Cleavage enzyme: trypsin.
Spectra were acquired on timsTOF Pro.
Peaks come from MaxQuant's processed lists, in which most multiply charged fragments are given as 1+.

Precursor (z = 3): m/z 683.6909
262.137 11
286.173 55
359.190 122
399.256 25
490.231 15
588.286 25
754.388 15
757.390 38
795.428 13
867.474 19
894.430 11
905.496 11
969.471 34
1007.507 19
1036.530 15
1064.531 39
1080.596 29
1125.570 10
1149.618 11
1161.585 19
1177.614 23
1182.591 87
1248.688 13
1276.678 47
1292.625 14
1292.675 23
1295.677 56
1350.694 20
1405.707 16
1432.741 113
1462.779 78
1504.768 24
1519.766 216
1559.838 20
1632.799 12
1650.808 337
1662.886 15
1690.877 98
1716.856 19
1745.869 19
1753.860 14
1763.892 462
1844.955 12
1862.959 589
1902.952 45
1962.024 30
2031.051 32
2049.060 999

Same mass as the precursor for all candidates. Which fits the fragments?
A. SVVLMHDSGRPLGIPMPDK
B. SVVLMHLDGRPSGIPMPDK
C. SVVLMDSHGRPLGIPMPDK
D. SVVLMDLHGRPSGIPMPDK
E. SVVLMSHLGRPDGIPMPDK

Answer: E
Tally of matched b and y ions: 16 for A, 16 for B, 16 for C, 16 for D and 24 for E.

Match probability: 0.99
Peak annotations:
- 262.137: y2
- 286.173: b3
- 359.190: y3
- 399.256: b4
- 490.231: y4
- 754.388: b7
- 757.390: y7
- 867.474: b8
- 969.471: y9
- 1080.596: b10
- 1125.570: y10
- 1182.591: y11
- 1292.675: b12
- 1295.677: y12
- 1432.741: y13
- 1462.779: b14
- 1519.766: y14
- 1559.838: b15
- 1632.799: y15-H2O
- 1650.808: y15
- 1662.886: a16
- 1690.877: b16
- 1745.869: y16-H2O
- 1763.892: y16
- 1844.955: y17-H2O
- 1862.959: y17
- 1902.952: b18
- 1962.024: y18
- 2049.060: precursor